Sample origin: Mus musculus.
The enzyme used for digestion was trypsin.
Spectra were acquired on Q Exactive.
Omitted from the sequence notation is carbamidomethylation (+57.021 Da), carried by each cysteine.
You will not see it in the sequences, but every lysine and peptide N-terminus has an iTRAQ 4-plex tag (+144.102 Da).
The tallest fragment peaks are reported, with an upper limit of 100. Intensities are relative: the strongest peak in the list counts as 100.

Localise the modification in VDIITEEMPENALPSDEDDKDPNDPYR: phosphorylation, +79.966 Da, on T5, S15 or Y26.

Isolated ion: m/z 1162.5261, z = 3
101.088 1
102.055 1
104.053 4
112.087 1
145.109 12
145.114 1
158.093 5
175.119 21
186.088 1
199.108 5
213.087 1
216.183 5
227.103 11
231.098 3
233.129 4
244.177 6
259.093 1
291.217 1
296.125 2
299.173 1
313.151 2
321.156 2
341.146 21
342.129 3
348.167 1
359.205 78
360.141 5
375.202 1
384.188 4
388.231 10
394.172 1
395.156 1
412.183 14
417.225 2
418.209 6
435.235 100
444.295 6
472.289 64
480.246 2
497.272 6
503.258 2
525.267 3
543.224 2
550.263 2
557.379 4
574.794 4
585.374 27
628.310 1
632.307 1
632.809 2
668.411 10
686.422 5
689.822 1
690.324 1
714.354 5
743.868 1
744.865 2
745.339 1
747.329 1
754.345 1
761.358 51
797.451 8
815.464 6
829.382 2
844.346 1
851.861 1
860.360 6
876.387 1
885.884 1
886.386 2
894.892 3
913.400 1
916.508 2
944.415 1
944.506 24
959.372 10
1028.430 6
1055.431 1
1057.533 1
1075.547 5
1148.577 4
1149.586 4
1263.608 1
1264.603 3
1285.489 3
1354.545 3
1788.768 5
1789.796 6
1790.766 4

The residue carrying it is S15: VDIITEEMPENALPS(ph)DEDDKDPNDPYR. ion(s): b5 at 686.422, b6 at 815.464 and b7 at 944.506 | fits: S15 | does not fit: T5. Supporting ion data: y3 at 435.235, y8²⁺ at 574.794 and y6 at 761.358. Fit: S15, not Y26.

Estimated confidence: 99%
Assignments: {"y1": 175.119, "y3": 435.235, "y4": 550.263, "y6": 761.358, "y7": 876.387, "y8": 1148.577, "y8²⁺": 574.794, "y9": 1263.608, "y9²⁺": 632.307, "y10²⁺": 689.822, "y11²⁺": 754.345, "b1": 244.177, "b2": 359.205, "b3": 472.289, "b4": 585.374, "b5": 686.422, "b6": 815.464, "b7": 944.506, "b8": 1075.547, "y1-NH3": 158.093, "y2-NH3": 321.156, "y3-H2O": 417.225, "y3-NH3": 418.209, "y11-H2O²⁺": 745.339, "y14-H3PO4": 1788.768, "y14-H3PO4²⁺": 894.892, "b5-H2O": 668.411, "b6-H2O": 797.451, "b8-H2O": 1057.533, "a1": 216.183, "a3": 444.295, "a4": 557.379, "a7": 916.508, "int(NA)": 186.088, "int(PE-CO)": 199.108, "int(DP)": 213.087, "int(PE)": 227.103, "int(TE)": 231.098, "int(EE)": 259.093, "int(NAL)": 299.173, "int(PEN)": 341.146, "int(TEE-H2O)": 342.129, "int(TEE)": 360.141, "int(DK)": 388.231, "int(PENA)": 412.183, "int(DDK)": 503.258, "int(PENAL)": 525.267, "imm. E": 102.055, "imm. M": 104.053, "imm. R-NH3": 112.087, "intact tag": 145.109, "y9²⁺ 13C": 632.809, "y10²⁺ 13C": 690.324, "y8 13C": 1149.586}